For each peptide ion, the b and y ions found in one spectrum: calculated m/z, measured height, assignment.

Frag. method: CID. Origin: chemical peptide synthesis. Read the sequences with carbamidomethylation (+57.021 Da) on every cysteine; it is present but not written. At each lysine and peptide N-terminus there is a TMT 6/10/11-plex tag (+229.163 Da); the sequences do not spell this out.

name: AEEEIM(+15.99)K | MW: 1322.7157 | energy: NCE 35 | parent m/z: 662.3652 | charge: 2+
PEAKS
301.2073: 46 = b_1
376.2757: 77 = y_1
430.2499: 72 = b_2
512.2651: 3 = y_6 2+
523.3112: 46 = y_2
559.2925: 100 = b_3
636.3952: 68 = y_3
688.3351: 96 = b_4
765.4378: 44 = y_4
801.4192: 75 = b_5
894.4804: 45 = y_5
948.4546: 30 = b_6
1023.5229: 28 = y_6

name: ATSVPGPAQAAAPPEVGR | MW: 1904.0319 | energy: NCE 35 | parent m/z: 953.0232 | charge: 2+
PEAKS
301.2073: 3 = b_1
331.2088: 2 = y_3
402.2550: 6 = b_2
460.2514: 1 = y_4
489.2870: 22 = b_3
498.2671: 1 = y_10 2+
557.3042: 2 = y_5
588.3555: 35 = b_4
654.3569: 29 = y_6
659.3491: 6 = y_14 2+
725.3940: 6 = y_7
742.4297: 3 = b_6
796.4312: 4 = y_8
839.4824: 16 = b_7
867.4683: 5 = y_9
910.5195: 2 = b_8
995.5269: 2 = y_10
1038.5781: 2 = b_9
1109.6152: 3 = b_10
1163.6167: 4 = y_12
1180.6523: 6 = b_11
1220.6382: 4 = y_13
1251.6895: 22 = b_12
1317.6909: 100 = y_14
1416.7594: 4 = y_15
1503.7914: 4 = y_16
1574.8376: 2 = b_15
1604.8391: 4 = y_17

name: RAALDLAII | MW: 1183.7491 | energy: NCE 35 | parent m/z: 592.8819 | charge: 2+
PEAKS
245.1860: 2 = y_2
378.7319: 45 = b_5 2+
435.2740: 9 = b_6 2+
457.3084: 4 = b_2
470.7925: 68 = b_7 2+
527.3345: 100 = b_8 2+
641.4296: 1 = b_4
756.4565: 4 = b_5
869.5406: 2 = b_6
940.5778: 20 = b_7
1053.6617: 2 = b_8

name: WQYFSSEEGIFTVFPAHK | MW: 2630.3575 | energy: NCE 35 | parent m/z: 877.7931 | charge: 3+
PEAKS
257.1710: 2 = y_2 2+
292.6895: 2 = y_3 2+
341.2159: 13 = y_4 2+
376.2757: 20 = y_1
414.7501: 10 = y_5 2+
416.2495: 2 = b_1
464.2843: 3 = y_6 2+
513.3347: 17 = y_2
544.3081: 7 = b_2
584.3718: 9 = y_3
588.3423: 9 = y_8 2+
644.8844: 2 = y_9 2+
673.3951: 7 = y_10 2+
681.4245: 100 = y_4
707.3714: 11 = b_3
737.9164: 2 = y_11 2+
828.4929: 69 = y_5
845.9537: 21 = y_13 2+
854.4398: 30 = b_4
927.5613: 14 = y_6
941.4719: 13 = b_5
963.0040: 2 = y_15 2+
1028.5039: 21 = b_6
1044.5356: 3 = y_16 2+
1108.5649: 2 = y_17 2+
1128.5518: 6 = b_17 2+
1157.5465: 9 = b_7
1175.6775: 12 = y_8
1286.5891: 10 = b_8
1288.7615: 3 = y_9
1343.6106: 26 = b_9
1345.7830: 7 = y_10
1456.6946: 12 = b_10
1603.7631: 3 = b_11
1704.8107: 1 = b_12
1803.8792: 2 = b_13
1950.9475: 3 = b_14

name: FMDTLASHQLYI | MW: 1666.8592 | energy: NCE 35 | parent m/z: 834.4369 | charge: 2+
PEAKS
536.3079: 1 = y_4
566.7866: 5 = b_8 2+
623.3060: 11 = b_3
630.8159: 55 = b_9 2+
673.3668: 12 = y_5
687.3579: 100 = b_10 2+
724.3537: 2 = b_4
760.3988: 6 = y_6
768.8895: 87 = b_11 2+
837.4378: 1 = b_5
908.4749: 8 = b_6
995.5070: 8 = b_7
1045.5676: 4 = y_9
1132.5658: 6 = b_8